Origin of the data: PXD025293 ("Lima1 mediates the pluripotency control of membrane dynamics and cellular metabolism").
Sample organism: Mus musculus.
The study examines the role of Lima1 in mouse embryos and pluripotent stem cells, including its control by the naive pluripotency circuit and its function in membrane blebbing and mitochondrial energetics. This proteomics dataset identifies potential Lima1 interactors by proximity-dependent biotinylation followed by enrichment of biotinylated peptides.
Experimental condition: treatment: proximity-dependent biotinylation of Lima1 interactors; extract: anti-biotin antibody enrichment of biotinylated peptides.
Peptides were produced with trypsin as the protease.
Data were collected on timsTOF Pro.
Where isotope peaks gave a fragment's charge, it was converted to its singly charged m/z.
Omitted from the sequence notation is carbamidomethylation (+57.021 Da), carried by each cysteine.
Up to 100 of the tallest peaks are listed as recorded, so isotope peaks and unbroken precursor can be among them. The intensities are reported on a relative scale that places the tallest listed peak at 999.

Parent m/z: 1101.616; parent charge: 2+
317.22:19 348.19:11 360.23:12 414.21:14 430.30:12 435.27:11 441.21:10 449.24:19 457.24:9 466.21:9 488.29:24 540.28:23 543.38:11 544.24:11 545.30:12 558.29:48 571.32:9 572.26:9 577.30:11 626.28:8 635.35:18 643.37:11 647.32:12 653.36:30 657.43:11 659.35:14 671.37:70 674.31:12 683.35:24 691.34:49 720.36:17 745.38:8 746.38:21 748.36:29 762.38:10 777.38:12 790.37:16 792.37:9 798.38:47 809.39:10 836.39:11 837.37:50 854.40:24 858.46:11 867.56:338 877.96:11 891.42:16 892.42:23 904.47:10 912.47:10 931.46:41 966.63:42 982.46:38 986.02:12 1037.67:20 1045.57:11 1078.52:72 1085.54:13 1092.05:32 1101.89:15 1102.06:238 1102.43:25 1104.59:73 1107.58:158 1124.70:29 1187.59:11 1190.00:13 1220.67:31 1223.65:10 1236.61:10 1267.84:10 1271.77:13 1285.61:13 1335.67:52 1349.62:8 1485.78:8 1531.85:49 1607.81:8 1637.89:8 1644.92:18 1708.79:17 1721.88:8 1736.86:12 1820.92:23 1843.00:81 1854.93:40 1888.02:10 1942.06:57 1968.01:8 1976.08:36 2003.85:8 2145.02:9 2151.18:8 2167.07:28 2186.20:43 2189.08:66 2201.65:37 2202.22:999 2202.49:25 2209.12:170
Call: IFVQGGGSGQFSAVPLNLIGLK
Estimated confidence: 99%
Other contenders: none
Modifications: none | Explained intensity: 47% | Cleavages seen: 15 of 21 | From protein: Phosphoserine aminotransferase (Psat1, Q99K85) | Location: 73-94 | Neutral mass: 2201.217 Da | Peptide ends: one end was not made by the enzyme | Residues whose order the peaks leave open: I1-F2, G9-Q10, P15-L16, G20-K22
What each peak is:
317.22,y3
360.23,b3
430.30,y4
488.29,b4
543.38,y5
545.30,b5
657.43,y6
659.35,b7
746.38,b8
867.56,y8
931.46,b10
966.63,y9
1037.67,y10
1078.52,b11
1124.70,y11
1236.61,b13
1271.77,y12
1335.67,b14
1843.00,y19
1942.06,y20
2202.22,prec